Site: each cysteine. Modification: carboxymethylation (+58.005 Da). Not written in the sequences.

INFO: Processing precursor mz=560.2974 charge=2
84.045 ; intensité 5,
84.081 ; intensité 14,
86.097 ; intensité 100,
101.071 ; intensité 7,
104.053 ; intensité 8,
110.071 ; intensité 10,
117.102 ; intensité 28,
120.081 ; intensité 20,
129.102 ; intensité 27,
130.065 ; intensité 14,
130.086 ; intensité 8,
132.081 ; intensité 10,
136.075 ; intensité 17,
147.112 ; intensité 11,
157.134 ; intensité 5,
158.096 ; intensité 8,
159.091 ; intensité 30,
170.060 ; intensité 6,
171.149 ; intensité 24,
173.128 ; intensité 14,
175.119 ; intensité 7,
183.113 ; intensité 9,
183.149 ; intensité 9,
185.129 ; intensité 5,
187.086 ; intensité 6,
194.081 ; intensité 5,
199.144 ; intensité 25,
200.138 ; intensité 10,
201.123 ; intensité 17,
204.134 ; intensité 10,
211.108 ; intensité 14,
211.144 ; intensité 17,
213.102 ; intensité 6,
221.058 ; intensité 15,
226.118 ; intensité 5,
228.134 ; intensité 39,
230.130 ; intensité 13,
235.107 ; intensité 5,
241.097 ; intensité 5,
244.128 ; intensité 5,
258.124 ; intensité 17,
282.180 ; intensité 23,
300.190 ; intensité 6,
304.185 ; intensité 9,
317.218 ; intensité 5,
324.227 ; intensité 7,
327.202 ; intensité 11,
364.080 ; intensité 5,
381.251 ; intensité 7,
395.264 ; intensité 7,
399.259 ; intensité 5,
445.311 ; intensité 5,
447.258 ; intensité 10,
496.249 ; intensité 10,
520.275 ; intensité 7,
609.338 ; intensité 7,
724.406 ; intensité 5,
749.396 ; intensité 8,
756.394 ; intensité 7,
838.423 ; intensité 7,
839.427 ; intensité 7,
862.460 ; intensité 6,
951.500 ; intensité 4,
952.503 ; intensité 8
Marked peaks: 147.112 = y1; 749.396 = y6; 862.460 = y7; 258.124 = b2; 129.102 = y1-H2O; 130.086 = y1-NH3; 230.130 = a2; 84.045 = E-H2O immonium; 84.081 = K-NH3 immonium; 86.097 = L/I immonium; 101.071 = Q immonium; 104.053 = M immonium; 159.091 = W immonium
Peptide matches:
1. WAIMQELTK: 90%
Calculated monoisotopic mass: 1118.5794 Da
Precursor error: +0.7 ppm
Cleavages seen: 3 of 8
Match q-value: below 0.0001
Species: Callithrix jacchus
Precursor neutral mass: 1118.580 Da
Order not fixed by the main ion series: W1-A2, M4-T8

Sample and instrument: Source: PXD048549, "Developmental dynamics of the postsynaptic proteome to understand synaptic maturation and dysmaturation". Species in the dataset: Callithrix jacchus and Mus musculus. Proteolysis: trypsin. Spectra from Q Exactive HF-X, fragmentation method HCD.